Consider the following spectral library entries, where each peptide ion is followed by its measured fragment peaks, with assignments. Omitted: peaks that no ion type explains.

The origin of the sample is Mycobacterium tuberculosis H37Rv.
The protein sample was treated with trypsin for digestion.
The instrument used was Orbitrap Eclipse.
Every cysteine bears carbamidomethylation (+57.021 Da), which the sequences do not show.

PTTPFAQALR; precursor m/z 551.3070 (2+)
'120.0804' '9' immonium F
'157.1327' '10' int(AL-28)
'171.1123' '18' a2
'175.1186' '28' y1
'181.0967' '32' b2-18
'185.1288' '4' int(AL)
'199.1074' '13' b2
'282.1447' '26' b3-18
'300.1538' '5' b3
'401.7315' '22' y7^2
'443.2517' '17' y8-18^2
'452.2567' '6' y8^2
'487.3000' '5' y4
'558.3351' '13' y5
'705.4046' '15' y6
'802.4567' '100' y7
'903.5027' '33' y8
'1004.5500' '26' y9
Est. probability: 0.99